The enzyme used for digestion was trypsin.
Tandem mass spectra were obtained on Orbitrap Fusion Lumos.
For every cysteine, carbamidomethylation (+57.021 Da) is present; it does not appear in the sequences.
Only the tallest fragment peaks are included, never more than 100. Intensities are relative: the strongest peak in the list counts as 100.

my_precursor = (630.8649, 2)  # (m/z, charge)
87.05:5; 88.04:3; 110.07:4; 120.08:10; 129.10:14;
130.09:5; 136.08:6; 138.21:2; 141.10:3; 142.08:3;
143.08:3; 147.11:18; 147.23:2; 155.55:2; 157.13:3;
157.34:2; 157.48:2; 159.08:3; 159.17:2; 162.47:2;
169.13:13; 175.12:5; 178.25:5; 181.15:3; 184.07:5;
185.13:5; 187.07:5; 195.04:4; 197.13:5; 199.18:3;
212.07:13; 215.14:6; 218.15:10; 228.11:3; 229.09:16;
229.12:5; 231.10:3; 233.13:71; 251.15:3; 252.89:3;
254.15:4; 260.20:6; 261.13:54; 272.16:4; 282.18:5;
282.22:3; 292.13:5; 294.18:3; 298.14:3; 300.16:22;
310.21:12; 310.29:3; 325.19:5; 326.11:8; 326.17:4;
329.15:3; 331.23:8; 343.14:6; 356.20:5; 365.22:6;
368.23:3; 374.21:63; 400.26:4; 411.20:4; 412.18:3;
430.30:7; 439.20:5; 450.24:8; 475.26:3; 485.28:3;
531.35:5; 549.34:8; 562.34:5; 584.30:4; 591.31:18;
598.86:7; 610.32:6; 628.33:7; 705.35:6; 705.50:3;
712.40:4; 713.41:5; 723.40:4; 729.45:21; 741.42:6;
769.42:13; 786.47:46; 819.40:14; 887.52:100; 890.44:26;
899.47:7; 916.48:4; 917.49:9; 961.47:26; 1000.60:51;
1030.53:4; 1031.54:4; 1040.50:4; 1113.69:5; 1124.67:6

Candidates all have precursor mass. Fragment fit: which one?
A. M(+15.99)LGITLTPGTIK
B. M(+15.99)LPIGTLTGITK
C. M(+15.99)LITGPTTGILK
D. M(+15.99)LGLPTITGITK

C, M(+15.99)LITGPTTGILK. Matched b and y ions per candidate: 6 for A, 4 for B, 12 for C and 4 for D.

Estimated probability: 99%
Fragment assignments: [(129.10, "y(1)-H2O"), (130.09, "y(1)-NH3"), (147.11, "y(1)"), (159.08, "internal-TG"), (197.13, "b(2)-CH4SO"), (215.14, "internal-IT"), (233.13, "a(2)"), (254.15, "internal-ITG-H2O"), (260.20, "y(2)"), (261.13, "b(2)"), (272.16, "internal-ITG"), (300.16, "internal-PTT"), (310.21, "b(3)-CH4SO"), (356.20, "b(3)-H2O"), (374.21, "b(3)"), (430.30, "y(4)"), (475.26, "b(4)"), (531.35, "y(5)"), (598.86, "prec-CH4SO 2+"), (729.45, "y(7)"), (786.47, "y(8)"), (887.52, "y(9)"), (1000.60, "y(10)"), (1113.69, "y(11)")]
Looks chimeric with: NNNFGYAFIAK/2 at m/z 629.81, with y(2) 218.15, b(2) 229.09, y(3) 331.23, b(3) 343.14, y(5) 549.34, y(6) 712.40, y(7) 769.42, y(9) 1030.53